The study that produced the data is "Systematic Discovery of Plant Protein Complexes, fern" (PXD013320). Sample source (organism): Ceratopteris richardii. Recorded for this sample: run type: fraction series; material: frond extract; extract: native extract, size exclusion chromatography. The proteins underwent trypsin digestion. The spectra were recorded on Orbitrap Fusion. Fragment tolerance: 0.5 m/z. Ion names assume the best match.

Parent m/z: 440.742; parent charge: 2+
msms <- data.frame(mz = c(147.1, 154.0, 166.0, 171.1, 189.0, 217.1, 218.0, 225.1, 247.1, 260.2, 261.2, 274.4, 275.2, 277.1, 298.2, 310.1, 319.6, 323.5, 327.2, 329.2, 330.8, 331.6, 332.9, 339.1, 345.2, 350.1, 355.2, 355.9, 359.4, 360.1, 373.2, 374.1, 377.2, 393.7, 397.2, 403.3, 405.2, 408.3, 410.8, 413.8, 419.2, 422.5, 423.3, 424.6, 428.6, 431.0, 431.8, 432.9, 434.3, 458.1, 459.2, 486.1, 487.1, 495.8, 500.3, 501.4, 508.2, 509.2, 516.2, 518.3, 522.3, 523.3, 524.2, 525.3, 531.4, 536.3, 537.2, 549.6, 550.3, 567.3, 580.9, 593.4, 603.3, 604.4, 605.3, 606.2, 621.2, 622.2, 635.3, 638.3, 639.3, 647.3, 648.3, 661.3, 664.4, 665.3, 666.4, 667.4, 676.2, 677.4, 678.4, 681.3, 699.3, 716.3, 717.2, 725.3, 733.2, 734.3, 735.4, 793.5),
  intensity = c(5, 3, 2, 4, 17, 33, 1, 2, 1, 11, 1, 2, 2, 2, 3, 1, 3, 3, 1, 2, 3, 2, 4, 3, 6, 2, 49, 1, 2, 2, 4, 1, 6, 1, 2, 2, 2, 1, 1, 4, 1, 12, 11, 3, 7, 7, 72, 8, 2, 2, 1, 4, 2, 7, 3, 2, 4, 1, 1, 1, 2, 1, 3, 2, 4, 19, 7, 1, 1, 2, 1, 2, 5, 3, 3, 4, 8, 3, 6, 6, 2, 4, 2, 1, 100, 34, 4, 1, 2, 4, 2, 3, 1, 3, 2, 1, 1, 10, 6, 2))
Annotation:
  147.1 y1
  260.2 y2
  373.2 y3
  536.3 y4
  664.4 y5
  217.1 b2
  345.2 b3
  508.2 b4
  621.2 b5
  734.3 b6
  355.2 y3-H2O
  603.3 b5-H2O
  716.3 b6-H2O
  189.0 a2
  431.8 precursor-H2O++
  374.1 y3 iso1
  509.2 b4 iso1
  537.2 y4 iso1
  622.2 b5 iso1
  665.3 y5 iso1
  717.2 b6-H2O iso1
  735.4 b6 iso1
Call: SEQYILK [confident, 99%]
PTMs: none
Calculated monoisotopic mass: 879.4702 Da
Bonds covered: 5 of 6
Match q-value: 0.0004
From protein: Aspartic proteinase (KP509_38G036700, A0A8T2Q3Y9)
Residues: 450-456
Observed mass: 879.469 Da